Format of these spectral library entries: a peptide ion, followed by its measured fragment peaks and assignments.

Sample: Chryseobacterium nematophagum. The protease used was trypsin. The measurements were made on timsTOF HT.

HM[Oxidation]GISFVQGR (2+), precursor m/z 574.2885
285.100 (0.036) b2
360.198 (0.015) y3
391.214 (0.020)
455.208 (0.025) b4
459.263 (0.015) y4
459.277 (0.012)
516.280 (0.011)
519.258 (0.010)
534.273 (0.014)
556.773 (0.012)
606.333 (0.030) y5
606.343 (0.014)
689.312 (0.017) b6
693.369 (0.167) y6
724.378 (0.016) b7-CH4SO
788.376 (0.021) b7
806.451 (0.061) y7
845.455 (0.015)
845.468 (0.018) y8-H2O
852.435 (0.012) b8-CH4SO
863.474 (0.544) y8
873.451 (0.011)
889.442 (0.015)
919.486 (0.061)
946.470 (0.020)
946.511 (0.312) y9-CH4SO
974.510 (0.011)
992.492 (0.032) y9-H2O
1010.509 (0.168) y9
1048.529 (0.070)
1056.548 (0.014)
1065.560 (0.085)
1083.572 (0.746)
1129.559 (0.044)
1132.548 (0.011)
1147.570 (1.000) p
Chance of being right: 0.99

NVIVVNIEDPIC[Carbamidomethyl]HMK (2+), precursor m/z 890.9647
214.120 (0.034) b2
268.166 (0.015)
313.186 (0.017) int. VVN
327.201 (0.205) b3
398.276 (0.026) a4
405.210 (0.015)
409.246 (0.015) b4-NH3
412.259 (0.028)
415.209 (0.028) y3
426.271 (0.349) b4
497.342 (0.015) a5
508.321 (0.017)
523.289 (0.015)
525.341 (0.099) b5
539.356 (0.018)
575.243 (0.084) y4
594.361 (0.016)
616.352 (0.023)
622.352 (0.017) b6-NH3
628.791 (0.014) y10(2+)
629.299 (0.015) y10(2+) M+1
639.275 (0.017) int. PIC[Carbamidomethyl]HM
639.376 (0.051)
639.386 (0.047) b6
678.322 (0.024) y11(2+)
682.339 (0.012)
735.433 (0.044) b7-NH3
752.465 (0.085) b7
762.387 (0.013)
783.423 (0.021)
784.377 (0.405)
784.404 (0.078) y13(2+)
784.902 (0.086) y13(2+) M+1
784.928 (0.015)
787.366 (0.032)
832.922 (0.015)
881.508 (0.046) b8
882.969 (0.024)
886.484 (0.013)
900.406 (0.101) y7
996.538 (0.031) b9
1011.438 (0.013) y8-H2O
1029.448 (0.126) y8
1031.442 (0.019)
1142.533 (0.093) y9
1143.559 (0.013)
1239.543 (0.016) y10-NH3
1256.577 (0.270) y10
1257.557 (0.058)
1338.612 (0.033) y11-NH3
1355.618 (0.028)
1355.646 (0.207) y11
1454.712 (0.215) y12
1456.720 (0.038)
1549.751 (0.034)
1549.775 (0.019) y13-H2O
1567.793 (0.024) y13
1760.917 (0.025)
1760.948 (0.018)
1763.885 (0.090)
1779.805 (0.037)
1779.917 (1.000)
1780.995 (0.028)
1782.999 (0.015)
Chance of being right: 0.99

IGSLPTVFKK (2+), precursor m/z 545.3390
240.134 (0.034) b3-H2O
276.171 (0.018) int. FK
280.167 (0.048)
298.181 (0.031)
343.231 (0.031)
343.238 (0.054)
360.229 (0.024) y6(2+)
371.233 (0.026) b4
383.264 (0.014)
409.239 (0.015)
417.250 (0.018)
422.265 (0.030)
422.274 (0.084) y3
445.250 (0.051)
460.784 (0.028)
488.786 (0.015) y9(2+)
498.263 (0.017)
503.325 (0.014)
519.305 (0.016)
521.351 (0.041) y4
527.333 (0.015)
536.337 (0.030) p-H2O(2+)
536.830 (0.016) p-NH3(2+)
537.286 (0.018)
537.300 (0.015)
552.325 (0.017)
555.311 (0.016)
573.328 (0.015)
573.346 (0.069)
591.856 (0.014)
592.352 (0.019)
613.271 (0.020)
613.288 (0.019)
622.382 (0.018)
622.396 (0.092) y5
632.378 (0.022)
656.371 (0.038)
666.365 (0.016)
701.438 (0.040) y6-H2O
702.387 (0.023)
702.423 (0.014) y6-NH3
704.914 (0.022)
719.446 (1.000) y6
720.468 (0.044)
726.367 (0.058)
726.384 (0.018)
741.414 (0.017)
770.438 (0.016)
772.458 (0.013)
830.493 (0.021)
832.524 (0.066) y7
833.542 (0.019)
889.432 (0.081)
919.560 (0.193) y8
919.583 (0.019)
944.575 (0.015)
958.576 (0.034) y9-H2O
976.452 (0.021)
976.471 (0.016)
976.584 (0.359) y9
976.590 (0.062)
976.617 (0.035)
977.463 (0.026)
1089.665 (0.130) p
Chance of being right: 0.99

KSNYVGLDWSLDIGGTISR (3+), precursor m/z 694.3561
316.156 (0.051)
431.216 (0.050)
466.264 (0.076) y9(2+)
493.776 (0.060)
500.763 (0.045)
519.216 (0.048)
532.264 (0.054) b9(2+)
532.273 (0.042)
533.297 (0.062)
533.308 (0.142) y5
551.293 (0.061)
553.757 (0.048)
572.319 (0.045) y6-H2O
579.287 (0.043)
590.328 (1.000) y6
590.344 (0.110)
591.312 (0.144)
598.300 (0.057)
617.259 (0.044)
623.328 (0.108) b11-H2O(2+)
623.794 (0.050)
647.325 (0.043)
649.331 (0.091) b6
660.347 (0.080)
680.825 (0.055) b12-H2O(2+)
688.368 (0.042) p-H2O(3+)
688.686 (0.044) p-NH3(3+)
688.873 (0.042)
703.409 (0.222) y7
711.355 (0.045)
718.339 (0.065)
718.357 (0.044)
723.888 (0.058)
761.897 (0.049)
763.417 (0.043)
771.422 (0.045)
787.366 (0.090)
789.448 (0.056)
817.420 (0.047)
818.429 (0.417) y8
818.447 (0.384)
871.907 (0.054)
877.450 (0.270) b8
920.463 (0.052)
920.487 (0.048)
921.492 (0.055)
931.521 (0.252) y9
939.456 (0.080)
940.475 (0.057)
987.524 (0.044)
1018.555 (0.075) y10
1063.514 (0.044) b9
1132.541 (0.073) b10-H2O
1149.566 (0.092)
1150.544 (0.121) b10
1359.683 (0.073)
1361.641 (0.123) b12-NH3
1378.670 (0.379) b12
1491.766 (0.107) b13
1706.844 (0.092) b16
1780.925 (0.195)
1799.849 (0.157)
1868.052 (0.210)
1981.053 (0.088)
Chance of being right: 0.99